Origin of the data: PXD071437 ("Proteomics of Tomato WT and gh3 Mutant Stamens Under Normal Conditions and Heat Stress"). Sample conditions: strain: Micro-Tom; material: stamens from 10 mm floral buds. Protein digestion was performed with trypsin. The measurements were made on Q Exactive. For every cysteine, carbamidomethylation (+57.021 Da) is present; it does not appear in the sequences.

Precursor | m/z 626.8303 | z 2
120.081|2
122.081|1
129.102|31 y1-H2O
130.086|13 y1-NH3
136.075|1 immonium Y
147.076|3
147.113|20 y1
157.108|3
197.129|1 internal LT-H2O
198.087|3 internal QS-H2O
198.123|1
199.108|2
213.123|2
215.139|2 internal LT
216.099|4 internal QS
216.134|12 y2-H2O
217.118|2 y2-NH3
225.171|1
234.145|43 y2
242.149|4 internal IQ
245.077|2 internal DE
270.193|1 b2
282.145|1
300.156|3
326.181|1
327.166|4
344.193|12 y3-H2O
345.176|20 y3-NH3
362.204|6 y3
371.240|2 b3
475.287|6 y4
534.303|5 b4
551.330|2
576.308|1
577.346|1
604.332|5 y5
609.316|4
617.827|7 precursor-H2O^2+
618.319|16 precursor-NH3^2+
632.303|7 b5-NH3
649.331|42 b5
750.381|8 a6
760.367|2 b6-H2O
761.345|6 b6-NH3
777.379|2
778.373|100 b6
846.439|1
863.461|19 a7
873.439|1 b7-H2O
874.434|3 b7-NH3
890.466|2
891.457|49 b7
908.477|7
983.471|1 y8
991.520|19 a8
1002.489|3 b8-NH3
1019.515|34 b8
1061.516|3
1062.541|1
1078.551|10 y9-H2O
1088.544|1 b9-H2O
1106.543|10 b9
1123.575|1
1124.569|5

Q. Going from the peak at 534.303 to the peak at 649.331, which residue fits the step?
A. Gap of 115.028 observed, consistent with residue mass 115.027 for aspartate (D).

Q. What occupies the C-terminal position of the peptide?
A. The residue is lysine (K).

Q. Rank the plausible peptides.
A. RLTYDEIQSK
Confidence in the match: very high, 99%